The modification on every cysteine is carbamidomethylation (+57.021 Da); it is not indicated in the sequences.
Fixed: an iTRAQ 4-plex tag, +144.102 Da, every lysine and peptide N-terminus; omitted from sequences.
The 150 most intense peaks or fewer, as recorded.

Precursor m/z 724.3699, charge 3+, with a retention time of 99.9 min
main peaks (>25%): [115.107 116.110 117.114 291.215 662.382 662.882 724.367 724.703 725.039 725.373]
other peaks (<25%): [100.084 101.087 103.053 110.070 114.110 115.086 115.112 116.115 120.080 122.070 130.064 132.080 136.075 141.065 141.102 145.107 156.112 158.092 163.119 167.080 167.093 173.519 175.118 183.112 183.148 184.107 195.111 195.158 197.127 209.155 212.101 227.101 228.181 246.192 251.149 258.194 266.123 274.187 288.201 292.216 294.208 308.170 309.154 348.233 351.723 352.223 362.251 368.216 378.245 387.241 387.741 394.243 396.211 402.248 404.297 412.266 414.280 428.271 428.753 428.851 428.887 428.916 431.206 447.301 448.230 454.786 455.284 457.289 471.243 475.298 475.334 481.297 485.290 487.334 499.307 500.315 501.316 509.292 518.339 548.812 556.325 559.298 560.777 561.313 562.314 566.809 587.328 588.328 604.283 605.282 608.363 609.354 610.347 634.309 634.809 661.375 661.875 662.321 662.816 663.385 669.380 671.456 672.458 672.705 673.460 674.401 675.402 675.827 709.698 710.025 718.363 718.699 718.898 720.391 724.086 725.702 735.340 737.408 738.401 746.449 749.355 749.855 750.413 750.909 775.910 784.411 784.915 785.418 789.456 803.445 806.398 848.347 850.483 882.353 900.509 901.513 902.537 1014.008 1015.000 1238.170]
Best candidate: WGTDEDKFTEILCLR, probability 99%
Modified residues: only the fixed ones | Calculated monoisotopic mass: 2170.0972 Da | Error: -4.3 ppm | Share of listed intensity explained: 57% | From protein: Annexin A3 (ANXA3, P12429) | Location: 190-204 | Precursor neutral mass: 2170.088 Da | Stretches of unproven order: W1-D4, E5-D6
Peak assignments:
reporter: 114.110
reporter: 115.107
reporter: 115.112
reporter: 116.110
reporter: 116.115
reporter: 117.114
immonium F: 120.080
cleaved tag: 145.107
y1-NH3: 158.092
y1: 175.118
y2: 288.201
y3-NH3: 431.206
y3: 448.230
b3-H2O: 471.243
b7^2: 560.777
y4: 561.313
y4+i: 562.314
b4: 604.283
b4+i: 605.282
b8^2: 634.309
b8^2+i: 634.809
y9^2: 662.382
y9^2+i: 662.882
y9^2+2i: 663.385
y5: 674.401
y5+i: 675.402
b9-H2O^2: 675.827
prec-H2O^3: 718.363
prec-NH3^3: 718.699
prec^3: 724.367
prec^3+i: 724.703
prec^3+2i: 725.039
prec^3+3i: 725.373
b10^2: 749.355
b10^2+i: 749.855
y11^2: 784.411
y11^2+i: 784.915
y11^2+2i: 785.418
y6: 803.445
b6: 848.347

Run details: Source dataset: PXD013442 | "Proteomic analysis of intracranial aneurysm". Species sampled: Homo sapiens. The sample: material: brain vessel tissue; groups in itraq mix: control and three intracranial aneurysm subgroups (pooled). The sample was digested using trypsin. Run on LTQ Orbitrap, fragmented with HCD.